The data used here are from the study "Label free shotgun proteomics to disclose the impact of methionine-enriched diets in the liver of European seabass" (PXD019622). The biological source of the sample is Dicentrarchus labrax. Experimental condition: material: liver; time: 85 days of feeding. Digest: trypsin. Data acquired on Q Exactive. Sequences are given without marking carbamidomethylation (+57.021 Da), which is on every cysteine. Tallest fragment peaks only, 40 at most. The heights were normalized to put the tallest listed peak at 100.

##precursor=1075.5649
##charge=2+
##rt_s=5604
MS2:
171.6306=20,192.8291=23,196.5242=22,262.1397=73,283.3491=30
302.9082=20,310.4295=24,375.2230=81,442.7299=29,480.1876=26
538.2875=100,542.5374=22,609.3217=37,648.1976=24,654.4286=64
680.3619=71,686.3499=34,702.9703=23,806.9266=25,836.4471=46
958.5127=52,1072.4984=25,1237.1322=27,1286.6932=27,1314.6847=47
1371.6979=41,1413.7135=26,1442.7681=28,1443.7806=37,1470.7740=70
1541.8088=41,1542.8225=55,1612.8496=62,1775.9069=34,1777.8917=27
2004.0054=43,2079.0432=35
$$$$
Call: RVATLLGCSPTSAGVAAYLDK
P(correct): 0.99
Chemical formula: C93H156N26O30S; Backbone bonds with an ion: 10 of 20; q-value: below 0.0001; Precursor neutral mass: 2149.115 Da
Fragment matches: y2 +DK (262.1397), y3 +L (375.2230), y4 +Y (538.2875), y5 +A (609.3217), y6 +A (680.3619), y8 +GV (836.4471), b6 (654.4286), b9 +GCS (958.5127), b13 (1314.6847), b14 +G (1371.6979), b14 2+ (686.3499), b15 +V (1470.7740), b16 +A (1541.8088), b17 +A (1612.8496), b17 2+ (806.9266), b18 +Y (1775.9069), b20 +LD (2004.0054), a13 (1286.6932), a15 (1442.7681), a15 M+1 (1443.7806), b16 M+1 (1542.8225)